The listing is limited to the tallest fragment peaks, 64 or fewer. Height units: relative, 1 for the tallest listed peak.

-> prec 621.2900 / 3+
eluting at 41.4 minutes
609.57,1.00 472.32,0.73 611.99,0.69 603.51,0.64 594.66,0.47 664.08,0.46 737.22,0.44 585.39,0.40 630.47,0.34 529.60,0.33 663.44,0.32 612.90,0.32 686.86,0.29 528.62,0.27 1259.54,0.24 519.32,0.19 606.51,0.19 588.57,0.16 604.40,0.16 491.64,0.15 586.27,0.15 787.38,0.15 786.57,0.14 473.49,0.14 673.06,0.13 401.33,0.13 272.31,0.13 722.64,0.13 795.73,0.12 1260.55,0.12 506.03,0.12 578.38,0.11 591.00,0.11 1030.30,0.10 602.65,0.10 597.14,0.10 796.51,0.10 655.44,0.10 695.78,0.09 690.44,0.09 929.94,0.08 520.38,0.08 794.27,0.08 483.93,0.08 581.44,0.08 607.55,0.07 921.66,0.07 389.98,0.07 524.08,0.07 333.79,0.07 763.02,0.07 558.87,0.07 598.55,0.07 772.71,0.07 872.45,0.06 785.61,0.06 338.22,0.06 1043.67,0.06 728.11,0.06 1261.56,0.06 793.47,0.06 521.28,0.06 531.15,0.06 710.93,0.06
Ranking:
* EFIM[Oxidation]NGVM[Oxidation]HDAIAEPR (almost certain)
Modified residues: oxidation on M4 and oxidation on M8; Elemental formula: C79H124N22O26S2; Calculated mass: 1860.8499 Da; Error: -0.9 ppm; Backbone bonds with an ion: 10 of 15; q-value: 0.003; Order not fixed by the main ion series: E1-F2, G6-V7, M8-D10, P15-R16
Annotated peaks:
609.57,1.00(?) 472.32,0.73(y_4) 611.99,0.69(?) 603.51,0.64(b_10 2+) 594.66,0.47(b_10-H2O 2+) 664.08,0.46(?) 737.22,0.44(y_13 2+) 585.39,0.40(y_5) 630.47,0.34(b_11-H2O 2+) 529.60,0.33(y_14 3+) 663.44,0.32(y_12 2+) 612.90,0.32(?) 686.86,0.29(b_12-H2O 2+) 528.62,0.27(y_9 2+) 1259.54,0.24(b_11-H2O) 519.32,0.19(b_4-H2O or y_9-H2O 2+) 606.51,0.19(y_11 2+) 588.57,0.16(?) 604.40,0.16(?) 491.64,0.15(y_13 3+) 586.27,0.15(y_5 isotope) 787.38,0.15(?) 786.57,0.14(?) 473.49,0.14(y_4 isotope) 673.06,0.13(?) 401.33,0.13(y_3) 272.31,0.13(y_2) 722.64,0.13(?) 795.73,0.12(b_14 2+) 1260.55,0.12(b_11-H2O isotope) 506.03,0.12(?) 578.38,0.11(?) 591.00,0.11(?) 1030.30,0.10(?) 602.65,0.10(?) 597.14,0.10(?) 796.51,0.10(?) 655.44,0.10(?) 695.78,0.09(b_12 2+) 690.44,0.09(b_6-H2O) 929.94,0.08(?) 520.38,0.08(?) 794.27,0.08(?) 483.93,0.08(?) 581.44,0.08(?) 607.55,0.07(?) 921.66,0.07(?) 389.98,0.07(?) 524.08,0.07(?) 333.79,0.07(?) 763.02,0.07(?) 558.87,0.07(?) 598.55,0.07(?) 772.71,0.07(?) 872.45,0.06(?) 785.61,0.06(?) 338.22,0.06(?) 1043.67,0.06(?) 728.11,0.06(?) 1261.56,0.06(?) 793.47,0.06(y_14 2+) 521.28,0.06(?) 531.15,0.06(?) 710.93,0.06(?)

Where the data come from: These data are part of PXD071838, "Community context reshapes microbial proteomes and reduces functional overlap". The proteins were cleaved with trypsin. Precursor fragmentation: CID. MS2 resolution: low (0.5 m/z tolerance).